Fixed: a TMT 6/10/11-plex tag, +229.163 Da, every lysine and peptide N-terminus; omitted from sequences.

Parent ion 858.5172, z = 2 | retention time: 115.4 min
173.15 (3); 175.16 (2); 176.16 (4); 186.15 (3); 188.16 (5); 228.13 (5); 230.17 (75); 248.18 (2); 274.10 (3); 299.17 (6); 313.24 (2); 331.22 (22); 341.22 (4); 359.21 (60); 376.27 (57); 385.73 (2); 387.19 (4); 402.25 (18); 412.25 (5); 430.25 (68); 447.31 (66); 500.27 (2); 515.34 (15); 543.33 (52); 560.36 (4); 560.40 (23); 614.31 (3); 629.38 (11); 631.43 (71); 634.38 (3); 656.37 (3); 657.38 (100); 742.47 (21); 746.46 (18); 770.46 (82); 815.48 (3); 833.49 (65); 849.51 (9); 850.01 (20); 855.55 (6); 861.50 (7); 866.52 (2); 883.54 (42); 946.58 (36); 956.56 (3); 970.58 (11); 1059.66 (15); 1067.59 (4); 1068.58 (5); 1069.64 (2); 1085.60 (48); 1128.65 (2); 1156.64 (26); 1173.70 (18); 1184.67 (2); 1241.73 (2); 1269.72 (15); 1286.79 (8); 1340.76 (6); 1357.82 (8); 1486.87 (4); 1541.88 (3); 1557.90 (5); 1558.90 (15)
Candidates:
1) EALNLISDAIAK	99%
PTMs: only the fixed ones; Calculated monoisotopic mass: 1715.0235 Da; Mass error: -2.1 ppm; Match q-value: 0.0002; From protein: Enolase (Eno, P15007); Protein's organism: Drosophila melanogaster; Residues the ladder does not order: none
Fragment matches: internal LN at 228.13; cleaved tag at 230.17; internal SDA at 274.10; internal ALN at 299.17; a1 at 331.22; internal LNL at 341.22; b1 at 359.21; y1 at 376.27; internal ISDA at 387.19; a2 at 402.25; internal ALNL at 412.25; b2 at 430.25; y2 at 447.31; a3 at 515.34; b3 at 543.33; y3 at 560.40; a4 at 629.38; y4 at 631.43; b4 at 657.38; a5 at 742.47; y5 at 746.46; b5 at 770.46; y6-H2O at 815.48; y6 at 833.49; prec-H2O²⁺ at 849.51; prec-NH3²⁺ at 850.01; a6 at 855.55; b6-NH3 at 866.52; b6 at 883.54; y7 at 946.58; b7 at 970.58; y8 at 1059.66; b8-H2O at 1067.59; b8-NH3 at 1068.58; b8 at 1085.60; a9 at 1128.65; b9 at 1156.64; y9 at 1173.70; a10 at 1241.73; b10 at 1269.72; y10 at 1286.79; b11 at 1340.76; y11 at 1357.82

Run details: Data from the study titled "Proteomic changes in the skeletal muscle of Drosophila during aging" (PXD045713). The sample derives from Drosophila melanogaster. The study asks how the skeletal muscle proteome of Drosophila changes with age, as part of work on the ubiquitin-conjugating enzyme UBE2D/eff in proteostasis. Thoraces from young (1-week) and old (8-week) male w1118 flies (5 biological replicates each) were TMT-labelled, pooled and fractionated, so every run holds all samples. Conditions of this sample: run type: fraction series; strain: w1118; material: thorax (skeletal muscle), male; mixed conditions: age 1 week and 8 weeks; fraction: 2. Digestion enzyme: trypsin. The measurements used Orbitrap Fusion as the mass spectrometer and HCD for fragmentation.